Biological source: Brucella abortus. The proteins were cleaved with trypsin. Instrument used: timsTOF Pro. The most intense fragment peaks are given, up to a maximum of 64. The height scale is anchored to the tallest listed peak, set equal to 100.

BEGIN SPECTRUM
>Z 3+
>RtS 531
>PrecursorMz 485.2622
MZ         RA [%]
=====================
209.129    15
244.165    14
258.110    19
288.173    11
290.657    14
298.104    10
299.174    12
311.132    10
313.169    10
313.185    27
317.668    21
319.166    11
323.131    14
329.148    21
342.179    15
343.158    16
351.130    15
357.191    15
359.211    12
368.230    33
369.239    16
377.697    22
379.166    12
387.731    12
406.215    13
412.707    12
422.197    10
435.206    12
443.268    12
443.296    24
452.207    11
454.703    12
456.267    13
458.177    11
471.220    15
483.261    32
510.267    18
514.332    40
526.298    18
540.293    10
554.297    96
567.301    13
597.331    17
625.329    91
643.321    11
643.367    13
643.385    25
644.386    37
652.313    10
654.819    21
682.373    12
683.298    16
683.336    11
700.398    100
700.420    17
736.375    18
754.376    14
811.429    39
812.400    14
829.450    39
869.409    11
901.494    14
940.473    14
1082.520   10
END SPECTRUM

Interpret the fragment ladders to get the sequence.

In neutral form, the 3+ precursor at m/z 485.2622 has a mass of 1452.765 Da.

Starting from water plus a proton (19.018), the y series reads from the C-terminus:
y2 244.165: +225.147 = possibly K + P (order not shown)
y4 443.296: +199.131 = possibly A + K (order not shown)
y5 514.332: +71.036 = A
y6 643.385: +129.053 = E
y7 700.398: +57.013 = G
y8 829.450: +129.052 = E
From the last y ion up to MH+: 624.32 = a gap of unknown composition

b ladder (N-terminus first), start = proton (1.007):
b(n) 368.230: +367.223 = a gap of unknown composition
b(n) 483.261: +115.031 = D
b(n) 554.297: +71.036 = A
b(n) 625.329: +71.032 = A
b(n) 754.376: +129.047 = E
b(n) 1082.520: +328.144 = a gap of unknown composition
Last b ion to MH+ minus water: 353.24 = a gap of unknown composition

Given the precursor mass, the b ion at 1082.520 and the y ion at 443.296 break bonds that are 71.04 apart: A
Given the precursor mass, the b ion at 1082.520 and the y ion at 244.165 break bonds that are 128.09 apart: K

These steps get as far as {367.223}DAAEGEAAK{225.147}, leaving the gaps open.

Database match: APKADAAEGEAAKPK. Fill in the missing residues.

367.223 Da is APKA, whose residues add up to 367.222.
225.147 Da is PK, whose residues add up to 225.148.
Whole peptide: calculated 1452.757 Da, measured 1452.765.

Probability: 99%
Peaks accounted for: 244.17 y(2); 443.30 y(4); 514.33 y(5); 643.39 y(6); 700.40 y(7); 829.45 y(8); 368.23 b(4); 483.26 b(5); 554.30 b(6); 625.33 b(7); 313.17 b(7)^2; 754.38 b(8); 377.70 b(8)^2; 1082.52 b(12); 313.19 y(6)-H2O^2; 811.43 y(8)-H2O; 812.40 y(8)-NH3; 406.22 y(8)-H2O^2; 736.38 b(8)-H2O; 526.30 a(6); 258.11 internal ADA; 329.15 internal ADAA